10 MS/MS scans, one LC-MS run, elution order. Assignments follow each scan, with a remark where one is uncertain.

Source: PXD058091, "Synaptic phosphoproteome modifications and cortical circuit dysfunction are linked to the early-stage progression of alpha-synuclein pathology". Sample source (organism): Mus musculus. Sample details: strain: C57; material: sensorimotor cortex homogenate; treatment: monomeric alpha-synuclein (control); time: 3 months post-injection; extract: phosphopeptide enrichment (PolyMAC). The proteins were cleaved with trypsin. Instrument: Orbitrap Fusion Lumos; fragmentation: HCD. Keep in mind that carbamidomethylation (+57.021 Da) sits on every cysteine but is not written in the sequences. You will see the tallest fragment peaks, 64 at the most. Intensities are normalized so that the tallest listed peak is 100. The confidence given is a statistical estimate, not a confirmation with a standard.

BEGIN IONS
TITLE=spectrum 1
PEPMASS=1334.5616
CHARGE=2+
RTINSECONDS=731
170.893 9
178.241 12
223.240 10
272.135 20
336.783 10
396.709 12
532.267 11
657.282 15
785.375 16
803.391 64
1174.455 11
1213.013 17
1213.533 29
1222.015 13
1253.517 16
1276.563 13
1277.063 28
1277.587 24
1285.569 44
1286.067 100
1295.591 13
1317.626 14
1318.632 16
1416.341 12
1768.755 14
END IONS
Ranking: {"RDSSEGPPGS[Phospho]EGDGGGQSKPSSGGGVDK": "20%", "RDS[Phospho]SEGPPGSEGDGGGQSKPSSGGGVDK": "20%", "RDSS[Phospho]EGPPGSEGDGGGQSKPSSGGGVDK": "20%"}
The fragments leave the site open.
Neutral mass: 2667.109 Da
Peak labels under the best match:
prec-98^2 isotope: 1286.067
y9: 803.391
prec-98^2: 1285.569
b2: 272.135
y9-18: 785.375
b13-98: 1253.517
y15 isotope: 1318.632
y15: 1317.626
y6: 532.267

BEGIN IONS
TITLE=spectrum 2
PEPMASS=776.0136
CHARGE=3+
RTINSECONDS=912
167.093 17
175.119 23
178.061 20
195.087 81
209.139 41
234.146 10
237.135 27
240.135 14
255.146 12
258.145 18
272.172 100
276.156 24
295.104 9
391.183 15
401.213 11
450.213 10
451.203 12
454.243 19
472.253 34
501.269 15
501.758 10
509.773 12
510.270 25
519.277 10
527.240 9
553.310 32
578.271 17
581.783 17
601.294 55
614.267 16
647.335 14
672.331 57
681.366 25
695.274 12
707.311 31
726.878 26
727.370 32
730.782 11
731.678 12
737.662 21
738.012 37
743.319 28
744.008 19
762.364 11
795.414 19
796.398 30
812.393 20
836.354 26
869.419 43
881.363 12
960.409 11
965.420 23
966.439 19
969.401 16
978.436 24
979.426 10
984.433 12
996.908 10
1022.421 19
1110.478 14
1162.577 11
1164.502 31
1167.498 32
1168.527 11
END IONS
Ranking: {"RPEAVQNT[Phospho]SVDASEDQKDEK": "60%", "RPEAVQNTS[Phospho]VDASEDQKDEK": "40%"}
The fragments leave the site open.
Neutral mass: 2325.019 Da
Peak labels under the best match:
b5: 553.310
y10: 1164.502
b2-17: 237.135
b6: 681.366
y8: 978.436
y2: 276.156
b7: 795.414
b4: 454.243
y2-18: 258.145
y3: 391.183
y4-18: 501.269
y5: 647.335
y6: 762.364
y4: 519.277

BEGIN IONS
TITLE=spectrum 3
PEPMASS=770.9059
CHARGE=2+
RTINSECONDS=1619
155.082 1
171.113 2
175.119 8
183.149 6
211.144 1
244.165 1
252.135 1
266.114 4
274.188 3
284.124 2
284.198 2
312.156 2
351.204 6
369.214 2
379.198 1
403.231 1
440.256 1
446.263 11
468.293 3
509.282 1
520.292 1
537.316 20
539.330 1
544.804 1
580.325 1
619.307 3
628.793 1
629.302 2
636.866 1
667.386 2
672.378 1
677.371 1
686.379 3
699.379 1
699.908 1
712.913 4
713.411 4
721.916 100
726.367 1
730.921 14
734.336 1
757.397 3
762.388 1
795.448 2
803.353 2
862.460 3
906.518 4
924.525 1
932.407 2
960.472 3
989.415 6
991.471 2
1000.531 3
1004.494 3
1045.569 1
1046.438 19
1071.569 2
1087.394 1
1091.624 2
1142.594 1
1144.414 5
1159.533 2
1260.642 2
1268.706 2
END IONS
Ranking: {"VALAAGS[Phospho]PTRPPPAR": "98%"}
Mass error: +3.2 ppm
Intensity explained: 55%
Protein: Apical junction component 1 homolog (Ajm1, A2AJA9)
Taxon: Mus musculus
Neutral mass: 1539.797 Da
Residues whose order the peaks leave open: V1-A2, A4-S7, P8-R10, P12-A14
Peak labels:
prec-98^2: 721.916
y5: 537.316
y8^2: 446.263
y1: 175.119
b10-98: 906.518
b10: 1004.494
b3: 284.198
b2: 171.113
y12^2: 629.302
b14-98: 1268.706
y13-98^2: 636.866
prec-17^2: 762.388
y10-98^2: 509.282
y14-98^2: 672.378
y11-98^2: 544.804
y5-17: 520.292
y12-98^2: 580.325
y4: 440.256

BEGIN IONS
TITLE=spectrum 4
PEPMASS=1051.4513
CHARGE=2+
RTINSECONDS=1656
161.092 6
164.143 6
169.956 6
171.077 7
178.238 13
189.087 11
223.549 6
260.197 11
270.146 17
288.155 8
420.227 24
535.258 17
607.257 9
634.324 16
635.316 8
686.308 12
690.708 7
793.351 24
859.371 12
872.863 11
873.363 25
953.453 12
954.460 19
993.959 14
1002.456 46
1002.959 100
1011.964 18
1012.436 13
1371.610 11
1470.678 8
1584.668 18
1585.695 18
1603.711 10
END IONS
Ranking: {"STVAS[Phospho]CMHRQETVDCLK": "55%", "STVASCMHRQET[Phospho]VDCLK": "35%"}
The fragments leave the site open.
Protein: Calcium/calmodulin-dependent protein kinase type II subunit alpha (Camk2a, P11798)
Taxon: Mus musculus
Neutral mass: 2100.888 Da
Peak labels under the best match:
prec-98^2 isotope: 1002.959
prec-98^2: 1002.456
y3: 420.227
b3-18: 270.146
y4: 535.258
y5: 634.324
b9-98: 1012.436
b15-98^2: 872.863
b2: 189.087
y2: 260.197
b3: 288.155
b2-18: 171.077
a2: 161.092

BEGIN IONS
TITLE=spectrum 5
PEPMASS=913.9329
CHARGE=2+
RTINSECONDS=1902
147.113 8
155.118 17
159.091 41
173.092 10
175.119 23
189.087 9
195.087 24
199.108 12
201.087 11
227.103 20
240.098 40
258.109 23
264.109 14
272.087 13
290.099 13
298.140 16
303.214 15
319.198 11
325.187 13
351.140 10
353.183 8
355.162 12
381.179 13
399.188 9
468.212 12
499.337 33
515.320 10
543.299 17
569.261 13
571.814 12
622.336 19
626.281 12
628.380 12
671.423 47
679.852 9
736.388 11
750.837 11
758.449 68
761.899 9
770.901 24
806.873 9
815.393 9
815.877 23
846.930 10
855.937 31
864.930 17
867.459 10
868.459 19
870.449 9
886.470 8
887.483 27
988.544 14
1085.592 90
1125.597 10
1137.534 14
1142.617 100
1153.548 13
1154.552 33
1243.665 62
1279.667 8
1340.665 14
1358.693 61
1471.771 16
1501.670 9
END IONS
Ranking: {"STS[Phospho]IDTGPTESPASLKR": "98%"}
Mass error: +2.9 ppm
Intensity explained: 53%
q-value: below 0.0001
Protein: Intersectin-1 (Itsn1, Q9Z0R4)
Taxon: Mus musculus
Neutral mass: 1825.851 Da
Residues whose order the peaks leave open: S1-T2, P12-L15
Peak labels:
y11: 1142.617
y10: 1085.592
y7: 758.449
y12: 1243.665
y13: 1358.693
y6: 671.423
y8: 887.483
y15-98^2: 770.901
b3-98: 258.109
y1: 175.119
y12^2: 622.336
y10^2: 543.299
prec-98^2: 864.930
y14: 1471.771
y2: 303.214
y13-18: 1340.665
y9: 988.544
y11^2: 571.814
internal-PT: 199.108
y14^2: 736.388
y11-17: 1125.597
b2: 189.087
y13^2: 679.852

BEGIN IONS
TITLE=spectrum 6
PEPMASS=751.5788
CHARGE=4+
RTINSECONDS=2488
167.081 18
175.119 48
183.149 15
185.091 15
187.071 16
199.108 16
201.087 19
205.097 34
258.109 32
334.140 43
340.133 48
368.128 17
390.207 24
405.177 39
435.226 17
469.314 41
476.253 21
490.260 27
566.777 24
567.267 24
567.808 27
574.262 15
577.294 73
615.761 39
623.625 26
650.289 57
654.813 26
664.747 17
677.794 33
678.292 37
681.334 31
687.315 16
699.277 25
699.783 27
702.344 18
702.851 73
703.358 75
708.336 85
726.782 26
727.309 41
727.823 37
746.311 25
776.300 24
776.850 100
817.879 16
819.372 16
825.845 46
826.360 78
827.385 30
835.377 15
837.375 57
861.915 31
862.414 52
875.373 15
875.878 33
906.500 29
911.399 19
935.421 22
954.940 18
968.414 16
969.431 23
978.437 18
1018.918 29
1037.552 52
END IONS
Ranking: {"TPEGRAS[Phospho]PALGSGHHDGSGDSLEMSSLDR": "75%", "T[Phospho]PEGRASPALGSGHHDGSGDSLEMSSLDR": "10%"}
The fragments leave the site open.
Neutral mass: 3002.286 Da
Peak labels under the best match:
y6: 708.336
y5: 577.294
y7: 837.375
y1: 175.119
b16^2: 825.845
b7-98: 681.334
b21-17^2: 1018.918
y4: 490.260
b21-98^2: 978.437
y7-18: 819.372
b2: 199.108

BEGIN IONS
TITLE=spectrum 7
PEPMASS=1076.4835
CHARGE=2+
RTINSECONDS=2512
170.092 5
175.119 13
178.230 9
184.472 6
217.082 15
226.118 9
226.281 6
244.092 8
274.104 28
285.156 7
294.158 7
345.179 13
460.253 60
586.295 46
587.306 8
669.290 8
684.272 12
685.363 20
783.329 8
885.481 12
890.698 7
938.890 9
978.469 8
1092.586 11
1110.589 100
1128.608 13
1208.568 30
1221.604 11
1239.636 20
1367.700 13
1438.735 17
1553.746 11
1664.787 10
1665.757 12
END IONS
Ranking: {"SEGVQDAQEPQSLVGS[Phospho]PSTR": "98%"}
Mass error: +2.0 ppm
Intensity explained: 75%
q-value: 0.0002
Protein: Rho guanine nucleotide exchange factor 12 (Arhgef12, F8VQN6)
Taxon: Mus musculus
Neutral mass: 2150.952 Da
Residues whose order the peaks leave open: S1-E2, V4-E9, P10-V14, G15-S16, P17-T19
Peak labels:
y11-98: 1110.589
y4: 460.253
y6-98: 586.295
y11: 1208.568
b3: 274.104
y7-98: 685.363
y12-98: 1239.636
y14-98: 1438.735
b2: 217.082
y13-98: 1367.700
y1: 175.119
y9-98: 885.481
y6: 684.272
y15-98: 1553.746
internal-PQ: 226.118
b7-18: 669.290
internal-QD: 244.092
internal-GVQ: 285.156

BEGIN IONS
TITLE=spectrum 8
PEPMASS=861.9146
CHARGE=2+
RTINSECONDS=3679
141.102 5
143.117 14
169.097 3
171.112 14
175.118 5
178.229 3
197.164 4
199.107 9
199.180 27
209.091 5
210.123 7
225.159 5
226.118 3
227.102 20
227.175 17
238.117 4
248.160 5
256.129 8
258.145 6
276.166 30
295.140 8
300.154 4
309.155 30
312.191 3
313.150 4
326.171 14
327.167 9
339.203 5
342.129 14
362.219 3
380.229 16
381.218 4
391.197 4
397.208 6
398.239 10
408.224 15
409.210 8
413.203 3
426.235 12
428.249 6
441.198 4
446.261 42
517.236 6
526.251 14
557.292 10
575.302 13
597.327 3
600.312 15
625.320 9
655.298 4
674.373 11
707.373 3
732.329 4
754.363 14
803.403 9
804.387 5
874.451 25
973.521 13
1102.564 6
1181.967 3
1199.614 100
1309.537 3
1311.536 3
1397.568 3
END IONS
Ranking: {"GLSS[Phospho]VPEVAEVEPTTK": "95%"}
Mass error: +1.3 ppm
Intensity explained: 55%
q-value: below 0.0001
Protein: Microtubule-associated protein 2 (Map2, P20357)
Taxon: Mus musculus
Neutral mass: 1721.815 Da
Residues whose order the peaks leave open: G1-L2, S4-V5, A9-E10, P13-T14, T15-K16
Peak labels:
y11: 1199.614
y4: 446.261
y8: 874.451
internal-PE: 227.102
y11^2: 600.312
a2: 143.117
internal-VPE: 326.171
b2: 171.112
internal-PEVAE: 526.251
y9: 973.521
y5: 575.302
b5-98: 426.235
y6: 674.373
y5-18: 557.292
internal-PEVAEV: 625.320
b4-98: 327.167
internal-PT: 199.107
internal-PEVA: 397.208
y10: 1102.564
y4-18: 428.249
b3: 258.145
y2: 248.160
internal-PE-18: 209.091
internal-EVA: 300.154

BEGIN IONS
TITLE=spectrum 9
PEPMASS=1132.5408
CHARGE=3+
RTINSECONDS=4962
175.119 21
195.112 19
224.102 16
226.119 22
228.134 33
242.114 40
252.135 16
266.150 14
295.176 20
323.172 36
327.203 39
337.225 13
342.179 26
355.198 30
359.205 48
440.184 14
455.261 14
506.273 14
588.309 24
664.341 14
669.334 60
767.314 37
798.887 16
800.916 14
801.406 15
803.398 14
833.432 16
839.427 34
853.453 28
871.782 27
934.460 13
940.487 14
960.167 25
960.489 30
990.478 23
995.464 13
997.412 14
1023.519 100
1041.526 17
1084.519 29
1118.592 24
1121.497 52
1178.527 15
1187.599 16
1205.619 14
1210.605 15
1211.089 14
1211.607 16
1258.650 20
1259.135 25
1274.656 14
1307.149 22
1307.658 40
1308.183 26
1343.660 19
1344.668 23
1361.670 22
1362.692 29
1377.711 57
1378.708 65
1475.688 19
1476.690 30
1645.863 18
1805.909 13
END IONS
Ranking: {"LNNLSPASHLASSS[Phospho]PPPGLPSGLPSGLPSGS[Phospho]PSR": "50%", "LNNLSPASHLASS[Phospho]SPPPGLPSGLPSGLPSGS[Phospho]PSR": "15%", "LNNLSPASHLASSS[Phospho]PPPGLPSGLPSGLPS[Phospho]GSPSR": "10%", "LNNLSPASHLAS[Phospho]SSPPPGLPSGLPSGLPSGS[Phospho]PSR": "5%"}
The fragments leave the site open.
Protein: SRC kinase signaling inhibitor 1 (Srcin1, Q9QWI6)
Taxon: Mus musculus
Neutral mass: 3394.601 Da
Peak labels under the best match:
y11-98: 1023.519
y15-98 isotope: 1378.708
y7-98: 669.334
y15-98: 1377.711
y11: 1121.497
y3: 359.205
internal-PSG: 242.114
y7: 767.314
b2: 228.134
internal-GLPS: 355.198
y15 isotope: 1476.690
b3: 342.179
b11: 1118.592
b14-98: 1361.670
y1: 175.119
y15: 1475.688
internal-PPG: 252.135
internal-PSG-18: 224.102
b13-18: 1274.656
b12: 1205.619
internal-PASHL: 506.273
b4: 455.261

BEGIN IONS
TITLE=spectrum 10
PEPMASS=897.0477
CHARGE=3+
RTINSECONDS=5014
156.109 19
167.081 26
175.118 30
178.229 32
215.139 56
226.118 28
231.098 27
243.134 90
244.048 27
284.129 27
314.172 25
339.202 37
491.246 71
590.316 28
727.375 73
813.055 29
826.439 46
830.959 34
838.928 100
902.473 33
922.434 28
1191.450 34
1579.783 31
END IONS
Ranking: {"LEASYS[Phospho]DS[Phospho]PPGEEDLLVHVAEGSK": "35%", "LEAS[Phospho]YSDS[Phospho]PPGEEDLLVHVAEGSK": "25%", "LEASY[Phospho]SDS[Phospho]PPGEEDLLVHVAEGSK": "25%"}
The fragments leave the site open.
Protein: Autophagy-related protein 9A (Atg9a, Q68FE2)
Taxon: Mus musculus
Neutral mass: 2688.121 Da
Peak labels under the best match:
y16^2: 838.928
b2: 243.134
y7: 727.375
y5: 491.246
a2: 215.139
y8: 826.439
y15: 1579.783
y17^2: 922.434
y6: 590.316
b3: 314.172